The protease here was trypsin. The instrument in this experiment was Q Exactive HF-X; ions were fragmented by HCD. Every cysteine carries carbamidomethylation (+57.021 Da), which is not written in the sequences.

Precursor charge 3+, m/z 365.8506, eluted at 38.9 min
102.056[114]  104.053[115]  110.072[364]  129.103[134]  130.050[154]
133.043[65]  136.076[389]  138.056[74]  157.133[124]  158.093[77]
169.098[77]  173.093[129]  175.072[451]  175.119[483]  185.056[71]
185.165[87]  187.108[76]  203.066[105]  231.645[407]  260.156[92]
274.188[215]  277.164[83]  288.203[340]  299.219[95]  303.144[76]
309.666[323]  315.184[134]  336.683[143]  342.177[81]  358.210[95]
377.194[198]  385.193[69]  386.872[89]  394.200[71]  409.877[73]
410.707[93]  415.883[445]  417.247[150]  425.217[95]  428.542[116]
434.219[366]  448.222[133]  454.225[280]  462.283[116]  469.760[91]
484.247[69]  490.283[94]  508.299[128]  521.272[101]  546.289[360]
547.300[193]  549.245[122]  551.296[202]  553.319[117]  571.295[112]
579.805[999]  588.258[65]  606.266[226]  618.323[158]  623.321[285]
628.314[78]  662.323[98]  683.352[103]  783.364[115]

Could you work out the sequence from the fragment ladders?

The precursor, m/z 365.8506 with charge state 3+, has neutral mass 1094.530 Da.

y ladder (C-terminus first), start = water + proton (19.018):
y1 175.119: +156.101 = R
y2 274.188: +99.069 = V
y3 434.219: +160.031 = C(+57.02)
y4 549.245: +115.026 = D
y5 606.266: +57.021 = G
Intact peptide (MH+) less the final y ion: 489.27 = a gap of unknown composition

b series read N-terminus first; origin at a proton (1.007):
b? 377.194: +376.187 = a gap of unknown composition
b? 490.283: +113.089 = L/I
b? 547.300: +57.017 = G
b? 662.323: +115.023 = D
Interval from the last b ion to the full peptide (MH+ less H2O): 415.20 = a gap of unknown composition

Reading, N- to C-terminus: (376.187 Da)LGDCVR (unresolved stretches are given as masses). Each L may be isoleucine.

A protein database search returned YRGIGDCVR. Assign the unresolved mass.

YRG weighs 376.186, for the gap of 376.187.
Calculated mass 1094.529 Da; observed 1094.530 Da.

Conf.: 0.99
Annotated peaks:
y1	175.119
y2	274.188
y3	434.219
y4	549.245
y5	606.266
b3	377.194
b4	490.283
b5	547.300
b6	662.323
y1-NH3	158.093
y5-H2O	588.258
b2-NH3	303.144
a4	462.283
Imm-C(cam)	133.043
Imm-Y	136.076